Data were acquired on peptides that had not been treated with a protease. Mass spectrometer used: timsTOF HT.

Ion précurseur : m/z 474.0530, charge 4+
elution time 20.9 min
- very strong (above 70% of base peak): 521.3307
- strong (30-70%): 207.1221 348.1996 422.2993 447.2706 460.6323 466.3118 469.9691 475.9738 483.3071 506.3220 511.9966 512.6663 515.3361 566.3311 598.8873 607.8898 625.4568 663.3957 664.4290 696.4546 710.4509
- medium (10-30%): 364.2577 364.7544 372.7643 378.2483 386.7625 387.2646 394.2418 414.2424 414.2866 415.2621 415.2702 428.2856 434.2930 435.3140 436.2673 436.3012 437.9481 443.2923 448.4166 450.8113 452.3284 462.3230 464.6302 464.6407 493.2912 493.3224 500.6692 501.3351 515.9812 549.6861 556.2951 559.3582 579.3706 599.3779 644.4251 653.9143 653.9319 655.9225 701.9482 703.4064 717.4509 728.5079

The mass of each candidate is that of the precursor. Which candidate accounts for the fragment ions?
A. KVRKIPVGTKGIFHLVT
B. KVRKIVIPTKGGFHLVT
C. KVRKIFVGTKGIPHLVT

Choose C, KVRKIFVGTKGIPHLVT.

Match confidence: 99%
Identified fragments:
y5	566.3311
b5	625.4568
b6^2	386.7625
b7^2	436.3012
b9^2	515.3361
b10^2	579.3706
b11^2	607.8898
b12^2	664.4290
b12^3	443.2923
b14^3	521.3307
b6-NH3^2	378.2483
b9-H2O^2	506.3220
b11-H2O^2	598.8873
b11-NH3^2	599.3779
b12-NH3^2	655.9225
PHLV internal	447.2706